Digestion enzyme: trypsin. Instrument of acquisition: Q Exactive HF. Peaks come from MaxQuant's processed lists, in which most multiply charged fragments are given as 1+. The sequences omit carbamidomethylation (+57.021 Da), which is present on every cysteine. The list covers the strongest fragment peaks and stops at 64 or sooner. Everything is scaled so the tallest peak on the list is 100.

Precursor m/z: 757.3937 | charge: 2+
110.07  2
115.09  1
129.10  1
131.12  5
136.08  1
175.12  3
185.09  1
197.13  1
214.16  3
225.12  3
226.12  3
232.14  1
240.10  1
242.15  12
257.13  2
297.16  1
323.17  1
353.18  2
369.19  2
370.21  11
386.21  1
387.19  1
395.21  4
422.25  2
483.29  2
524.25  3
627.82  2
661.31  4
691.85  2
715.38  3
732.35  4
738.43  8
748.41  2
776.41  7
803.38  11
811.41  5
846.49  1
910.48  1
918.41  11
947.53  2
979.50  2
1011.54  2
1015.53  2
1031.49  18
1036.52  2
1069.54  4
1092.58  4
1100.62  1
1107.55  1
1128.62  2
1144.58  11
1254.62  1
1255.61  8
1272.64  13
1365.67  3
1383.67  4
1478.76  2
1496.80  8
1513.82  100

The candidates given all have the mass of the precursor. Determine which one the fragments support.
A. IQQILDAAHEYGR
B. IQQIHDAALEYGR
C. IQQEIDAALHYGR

A, i.e. IQQILDAAHEYGR.

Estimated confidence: secure, 99%
Peak identities:
- y1, 175.12
- y2, 232.14
- y3, 395.21
- y4, 524.25
- y5, 661.31
- y6, 732.35
- y7, 803.38
- y8, 918.41
- y9, 1031.49
- y10, 1144.58
- y11, 1272.64
- b2, 242.15
- b3, 370.21
- b4, 483.29
- y11-H2O, 1254.62
- y11-NH3, 1255.61
- y11-H2O++, 627.82
- y12-NH3, 1383.67
- y12-H2O++, 691.85
- b2-NH3, 225.12
- b3-NH3, 353.18
- a2, 214.16
- internal-QQ, 257.13
- Imm-H, 110.07
- Imm-Y, 136.08